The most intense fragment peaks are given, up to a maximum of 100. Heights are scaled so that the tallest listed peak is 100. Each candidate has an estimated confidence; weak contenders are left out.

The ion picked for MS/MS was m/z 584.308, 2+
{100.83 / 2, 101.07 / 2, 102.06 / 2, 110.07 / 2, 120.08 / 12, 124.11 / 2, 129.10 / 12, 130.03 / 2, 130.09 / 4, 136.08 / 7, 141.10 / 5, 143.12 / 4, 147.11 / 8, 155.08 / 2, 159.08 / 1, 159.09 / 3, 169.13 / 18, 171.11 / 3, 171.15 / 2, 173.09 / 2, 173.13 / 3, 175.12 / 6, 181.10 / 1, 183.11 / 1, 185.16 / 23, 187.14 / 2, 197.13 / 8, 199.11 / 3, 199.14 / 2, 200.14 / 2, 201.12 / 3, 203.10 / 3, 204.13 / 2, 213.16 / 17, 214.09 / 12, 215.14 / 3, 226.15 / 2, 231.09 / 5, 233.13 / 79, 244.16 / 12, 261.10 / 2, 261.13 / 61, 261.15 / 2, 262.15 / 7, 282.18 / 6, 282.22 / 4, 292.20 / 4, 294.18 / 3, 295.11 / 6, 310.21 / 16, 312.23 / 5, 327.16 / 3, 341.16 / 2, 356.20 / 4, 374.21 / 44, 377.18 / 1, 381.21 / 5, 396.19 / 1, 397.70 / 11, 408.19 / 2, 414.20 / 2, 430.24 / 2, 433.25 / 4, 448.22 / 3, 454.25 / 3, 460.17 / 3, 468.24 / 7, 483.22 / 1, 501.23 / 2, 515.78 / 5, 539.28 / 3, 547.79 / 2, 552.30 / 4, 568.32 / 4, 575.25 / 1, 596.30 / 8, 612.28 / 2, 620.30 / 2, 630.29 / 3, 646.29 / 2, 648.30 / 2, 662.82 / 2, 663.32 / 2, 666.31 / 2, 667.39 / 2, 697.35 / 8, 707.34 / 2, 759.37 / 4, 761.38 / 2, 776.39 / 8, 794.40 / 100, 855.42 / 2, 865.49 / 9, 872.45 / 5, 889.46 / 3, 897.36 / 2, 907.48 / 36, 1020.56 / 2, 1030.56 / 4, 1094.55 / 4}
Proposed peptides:
#1 M(ox)ILPTGASSFK	99%
PTMs: oxidation on M1 | Monoisotopic mass: 1166.6005 Da | Intensity explained: 62% | Bond coverage: 9 of 10 | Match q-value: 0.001 | Order not shown by the fragments: M1-I2
Matched peaks: 794.40 (y8), 233.13 (a2), 261.13 (b2), 374.21 (b3), 907.48 (y9), 310.21 (b3-CH4SO), 129.10 (y1-H2O), 120.08 (imm(F)), 397.70 (y8 2+), 197.13 (b2-CH4SO), 596.30 (y6), 147.11 (y1), 776.39 (y8-H2O), 697.35 (y7), 468.24 (y4), 381.21 (y3), 130.09 (y1-NH3), 552.30 (precursor-CH4SO 2+), 356.20 (b3-H2O), 171.11 (internal PT-CO), 199.11 (internal PT), 539.28 (y5), 294.18 (y2), 454.25 (y9 2+), 327.16 (internal PTGA), 414.20 (internal PTGAS), 501.23 (internal PTGASS), 159.08 (internal TG), 181.10 (internal PT-H2O)

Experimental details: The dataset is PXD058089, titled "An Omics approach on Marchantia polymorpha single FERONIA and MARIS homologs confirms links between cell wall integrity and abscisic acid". Species: Marchantia polymorpha. Cleaved with trypsin. The mass spectrometer used was Q Exactive Plus, with HCD as the fragmentation method.